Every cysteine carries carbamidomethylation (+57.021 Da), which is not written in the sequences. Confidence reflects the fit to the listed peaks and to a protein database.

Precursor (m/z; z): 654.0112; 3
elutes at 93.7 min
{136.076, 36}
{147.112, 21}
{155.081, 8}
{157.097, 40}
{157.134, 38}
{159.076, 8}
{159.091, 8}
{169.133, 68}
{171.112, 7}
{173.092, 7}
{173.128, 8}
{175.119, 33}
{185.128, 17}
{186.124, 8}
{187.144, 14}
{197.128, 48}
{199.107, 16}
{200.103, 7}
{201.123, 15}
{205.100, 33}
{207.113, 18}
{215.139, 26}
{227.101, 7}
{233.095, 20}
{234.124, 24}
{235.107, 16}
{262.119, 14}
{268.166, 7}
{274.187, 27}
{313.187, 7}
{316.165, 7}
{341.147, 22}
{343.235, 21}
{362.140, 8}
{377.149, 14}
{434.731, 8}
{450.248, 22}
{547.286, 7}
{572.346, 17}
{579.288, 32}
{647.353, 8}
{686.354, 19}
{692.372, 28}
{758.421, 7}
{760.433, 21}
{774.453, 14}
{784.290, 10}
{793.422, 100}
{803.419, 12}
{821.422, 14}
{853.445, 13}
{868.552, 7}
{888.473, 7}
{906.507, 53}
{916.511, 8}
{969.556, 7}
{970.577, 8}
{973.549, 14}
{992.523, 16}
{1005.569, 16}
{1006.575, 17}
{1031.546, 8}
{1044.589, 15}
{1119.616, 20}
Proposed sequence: ASPVAGDDKNVITLEFQR
Match confidence: 99%
Chemical formula: C85H138N24O29
Calculated monoisotopic mass: 1959.0062 Da
Explained intensity: 29%
Cleavages seen: 10 of 17
Protein's organism: Glycine max
Order taken from the database: A1-S2, P3-V4, A5-K9, F16-Q17
Assigned peaks:
* 793.42 = y6
* 906.51 = y7
* 175.12 = y1
* 579.29 = y4
* 692.37 = y5
* 450.25 = y3
* 1119.62 = y9
* 1006.58 = y8 13C
* 1005.57 = y8
* 803.42 = y14(2+)
* 159.08 = b2
* 268.17 = int(PVA)

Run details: The biological source of the sample is Glycine max. Experimental condition: material: leaf; setting: growth chamber, vermiculite; time: 28 days after planting. Digestion enzyme: trypsin. The instrument in this experiment was Q Exactive HF.